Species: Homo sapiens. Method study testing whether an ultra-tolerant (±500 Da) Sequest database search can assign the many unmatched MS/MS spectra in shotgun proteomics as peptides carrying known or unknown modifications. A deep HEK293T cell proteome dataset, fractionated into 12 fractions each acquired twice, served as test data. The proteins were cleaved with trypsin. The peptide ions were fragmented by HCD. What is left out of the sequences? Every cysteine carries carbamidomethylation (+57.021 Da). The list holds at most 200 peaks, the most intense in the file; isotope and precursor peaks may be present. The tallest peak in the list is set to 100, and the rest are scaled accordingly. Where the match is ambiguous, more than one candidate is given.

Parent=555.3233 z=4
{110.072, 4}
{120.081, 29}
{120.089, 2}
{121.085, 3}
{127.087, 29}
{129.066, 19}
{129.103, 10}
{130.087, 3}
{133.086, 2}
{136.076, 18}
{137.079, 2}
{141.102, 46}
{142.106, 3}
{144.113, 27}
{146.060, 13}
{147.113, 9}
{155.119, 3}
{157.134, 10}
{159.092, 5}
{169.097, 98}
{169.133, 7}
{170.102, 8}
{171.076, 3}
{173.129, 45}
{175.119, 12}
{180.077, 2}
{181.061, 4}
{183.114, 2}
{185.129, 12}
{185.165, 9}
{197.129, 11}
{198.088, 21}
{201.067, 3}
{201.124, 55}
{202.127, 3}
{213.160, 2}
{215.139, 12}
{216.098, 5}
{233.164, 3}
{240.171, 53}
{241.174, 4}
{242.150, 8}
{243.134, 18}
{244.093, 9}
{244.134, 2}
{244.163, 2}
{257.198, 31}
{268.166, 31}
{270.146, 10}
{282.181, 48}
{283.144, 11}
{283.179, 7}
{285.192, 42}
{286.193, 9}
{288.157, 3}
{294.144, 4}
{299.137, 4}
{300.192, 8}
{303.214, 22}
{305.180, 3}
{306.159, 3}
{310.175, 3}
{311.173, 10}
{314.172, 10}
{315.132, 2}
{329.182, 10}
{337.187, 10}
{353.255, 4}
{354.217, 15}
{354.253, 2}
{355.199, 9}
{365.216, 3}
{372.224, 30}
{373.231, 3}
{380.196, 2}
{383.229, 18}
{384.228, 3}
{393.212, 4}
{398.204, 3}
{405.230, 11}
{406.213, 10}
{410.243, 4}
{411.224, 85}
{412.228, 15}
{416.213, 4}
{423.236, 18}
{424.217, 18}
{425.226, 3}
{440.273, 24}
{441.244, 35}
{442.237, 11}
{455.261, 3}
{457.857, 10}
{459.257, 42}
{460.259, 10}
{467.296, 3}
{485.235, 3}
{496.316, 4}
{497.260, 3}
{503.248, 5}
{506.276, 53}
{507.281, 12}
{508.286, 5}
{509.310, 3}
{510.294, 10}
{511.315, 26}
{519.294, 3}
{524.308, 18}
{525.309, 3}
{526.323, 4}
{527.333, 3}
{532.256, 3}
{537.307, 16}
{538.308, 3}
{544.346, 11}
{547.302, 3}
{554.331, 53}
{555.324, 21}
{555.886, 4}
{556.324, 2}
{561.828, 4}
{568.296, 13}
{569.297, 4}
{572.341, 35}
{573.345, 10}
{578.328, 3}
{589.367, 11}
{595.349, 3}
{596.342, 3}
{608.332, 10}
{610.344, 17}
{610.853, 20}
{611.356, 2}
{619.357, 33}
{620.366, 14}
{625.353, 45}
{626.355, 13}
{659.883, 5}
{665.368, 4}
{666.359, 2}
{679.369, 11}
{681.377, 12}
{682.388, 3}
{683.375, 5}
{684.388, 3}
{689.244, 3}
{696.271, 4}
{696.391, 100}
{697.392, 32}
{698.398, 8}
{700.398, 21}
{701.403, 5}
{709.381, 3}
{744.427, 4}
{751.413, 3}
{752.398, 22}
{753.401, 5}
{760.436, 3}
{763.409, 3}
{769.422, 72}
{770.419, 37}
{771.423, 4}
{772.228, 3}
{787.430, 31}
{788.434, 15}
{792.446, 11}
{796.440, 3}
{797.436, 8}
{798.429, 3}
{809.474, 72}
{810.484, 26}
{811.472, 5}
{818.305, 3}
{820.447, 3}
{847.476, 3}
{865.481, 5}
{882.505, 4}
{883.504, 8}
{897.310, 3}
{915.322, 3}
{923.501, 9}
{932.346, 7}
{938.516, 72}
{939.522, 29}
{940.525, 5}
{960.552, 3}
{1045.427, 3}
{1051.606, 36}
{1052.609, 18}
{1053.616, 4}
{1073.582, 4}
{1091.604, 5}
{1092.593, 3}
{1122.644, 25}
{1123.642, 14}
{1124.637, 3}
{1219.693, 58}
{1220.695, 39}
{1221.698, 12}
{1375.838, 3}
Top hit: (carb)-KISSIQSIVPALEIANAHRK
Estimated confidence: 0.99
Calculated monoisotopic mass: 2217.2593 Da
Error: +2.1 ppm
Matched intensity: 69%
Protein match: 60 kDa heat shock protein, mitochondrial (HSPD1, P10809)
Protein positions: 250-269
Species: Homo sapiens
Observed mass: 2217.264 Da
Peak annotations: {"696.391": "y6", "169.097": "internal PA", "411.224": "internal PALE", "809.474": "y7", "769.422": "b7-18", "938.516": "y8", "1219.693": "y11", "201.124": "internal IS", "282.181": "internal PAL", "141.102": "internal PA-28", "173.129": "internal IS-28", "625.353": "y5", "459.257": "b4", "285.192": "b2", "1220.695": "y11 13C", "770.419": "b7-18 13C", "1051.606": "y9", "572.341": "b5", "441.244": "b4-18", "697.392": "y6 13C", "268.166": "b2-17", "787.430": "b7", "257.198": "a2", "372.224": "b3", "939.522": "y8 13C", "144.113": "a1", "511.315": "y4", "810.484": "y7 13C", "1122.644": "y10", "440.273": "y3", "303.214": "y2", "555.324": "precursor^4", "198.088": "internal QS-18", "700.398": "b6", "524.308": "internal PALEI", "1052.609": "y9 13C", "243.134": "internal LE", "610.344": "y11^2", "412.228": "internal PALE 13C", "788.434": "b7 13C", "354.217": "b3-18", "1123.642": "y10 13C", "626.355": "y5 13C", "215.139": "internal LE-28", "185.129": "internal AL", "1221.698": "y11 13C2", "679.369": "y6-17", "792.446": "y7-17", "544.346": "a5", "197.129": "internal VP", "460.259": "b4 13C", "270.146": "internal ISS-18", "129.103": "y1-18", "311.173": "internal SIQ-18", "608.332": "y5-17", "573.345": "b5 13C", "329.182": "internal SIQ", "157.134": "internal AL-28", "314.172": "internal ALE", "355.199": "b3-17", "286.193": "b2 13C", "185.165": "internal IV-28", "147.113": "y1", "300.192": "internal SIV", "242.150": "internal IQ", "698.398": "y6 13C2", "170.102": "internal PA 13C", "169.133": "internal VP-28", "683.375": "b6-17", "940.525": "y8 13C2", "216.098": "internal QS", "659.883": "y12^2", "701.403": "b6 13C", "771.423": "b7-18 13C2", "110.072": "immonium H", "1053.616": "y9 13C2", "561.828": "y10^2", "882.505": "b8-18", "416.213": "internal SSIQ", "288.157": "internal ISS", "595.349": "internal PALEIA", "130.087": "y1-17", "525.309": "internal PALEI 13C", "202.127": "internal IS 13C", "1124.637": "y10 13C2", "373.231": "b3 13C", "142.106": "internal PA-28 13C", "213.160": "internal IV", "183.114": "internal IS-18"}